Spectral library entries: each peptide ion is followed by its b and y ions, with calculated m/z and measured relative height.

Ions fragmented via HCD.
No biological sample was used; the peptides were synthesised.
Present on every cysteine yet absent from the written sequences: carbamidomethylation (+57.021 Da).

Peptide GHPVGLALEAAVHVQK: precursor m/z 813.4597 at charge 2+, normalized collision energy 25
195.088	28	b2
275.171	6	y2
374.240	3	y3
391.209	6	b4
511.299	6	y4
561.314	10	b6
626.844	3	b13(2+)
632.352	5	b7
681.404	4	y6
716.420	100	y14(2+)
740.407	8	b15(2+)
745.436	3	b8
752.441	5	y7
874.478	6	b9
881.484	7	y8
994.568	5	y9
1065.605	10	y10
1115.621	3	b12
1235.711	10	y12
1351.748	4	b14
1431.832	29	y14

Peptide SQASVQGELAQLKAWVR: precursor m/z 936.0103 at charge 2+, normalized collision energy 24
175.119	32	y1
216.098	34	b2
274.187	21	y2
287.135	28	b3
374.167	23	b4
460.267	45	y3
473.235	17	b5
531.304	73	y4
601.294	17	b6
635.867	4	y11(2+)
658.315	5	b7
659.399	38	y5
699.896	36	y12(2+)
749.430	29	y13(2+)
772.483	32	y6
787.358	19	b8
792.946	55	y14(2+)
828.465	100	y15(2+)
892.494	7	y16(2+)
971.578	60	y8
1084.663	49	y9
1099.538	9	b11
1212.622	23	b12
1213.705	19	y10
1270.727	97	y11
1340.717	11	b13
1398.785	92	y12
1411.754	21	b14
1497.854	14	y13
1584.886	11	y14
1597.833	9	b15
1655.923	9	y15
1696.902	14	b16

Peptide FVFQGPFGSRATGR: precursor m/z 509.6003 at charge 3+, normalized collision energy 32
175.119	3	y1
232.140	1	y2
247.144	13	b2
324.183	1	y6(2+)
333.188	1	y3
352.694	2	y7(2+)
394.213	1	b3
404.225	1	y4
426.228	1	y8(2+)
474.754	9	y9(2+)
503.265	53	y10(2+)
567.294	28	y11(2+)
640.828	100	y12(2+)
690.363	9	y13(2+)
704.380	1	y7
851.448	1	y8
948.501	1	y9
1005.522	1	y10

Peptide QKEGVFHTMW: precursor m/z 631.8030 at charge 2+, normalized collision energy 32
205.097	100	y1
336.138	25	y2
413.714	4	b7(2+)
464.238	6	b8(2+)
529.758	8	b9(2+)
567.774	4	y9(2+)
574.244	25	y4
721.313	18	y5
826.421	4	b7
877.403	20	y7
927.468	5	b8
1006.445	24	y8
1134.540	4	y9

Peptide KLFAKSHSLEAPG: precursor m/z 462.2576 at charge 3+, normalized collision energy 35
173.092	100	y2
242.186	5	b2
244.129	4	y3
389.255	2	b3
406.742	1	b7(2+)
450.259	3	b8(2+)
460.292	2	b4
486.256	1	y5
506.801	5	b9(2+)
571.322	9	b10(2+)
573.288	1	y6
606.840	9	b11(2+)
675.419	1	b6
812.478	1	b7
899.510	1	b8
1012.594	1	b9
1141.636	1	b10

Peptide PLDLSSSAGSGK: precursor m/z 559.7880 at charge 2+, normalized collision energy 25
147.113	7	y1
204.134	5	y2
211.144	55	b2
291.166	3	y3
326.171	51	b3
348.188	5	y4
419.225	5	y5
439.255	23	b4
506.257	8	y6
511.262	3	y11(2+)
526.287	11	b5
593.289	22	y7
680.321	54	y8
793.405	24	y9
828.410	1	b9
908.432	100	y10
915.442	1	b10
972.463	1	b11
1021.516	23	y11

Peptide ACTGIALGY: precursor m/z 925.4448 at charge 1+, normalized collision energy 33
182.081	12	y1
232.075	62	b2
239.103	37	y2
333.123	24	b3
352.187	10	y3
390.144	100	b4
423.224	10	y4
503.228	95	b5
536.308	5	y5
574.265	94	b6
687.349	16	b7
694.377	3	y7
744.371	5	b8

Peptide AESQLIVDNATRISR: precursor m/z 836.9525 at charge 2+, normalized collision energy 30
175.119	33	y1
201.087	12	b2
262.151	7	y2
375.235	6	y3
409.236	78	y7(2+)
416.178	13	b4
466.749	3	y8(2+)
516.283	3	y9(2+)
529.262	29	b5
531.336	2	y4
572.825	8	y10(2+)
629.367	7	y11(2+)
642.346	21	b6
693.397	6	y12(2+)
736.913	100	y13(2+)
741.414	7	b7
801.434	6	y14(2+)
817.464	77	y7
856.441	20	b8
932.491	9	y8
1031.559	10	y9
1144.643	7	y10
1298.670	6	b12
1498.786	14	b14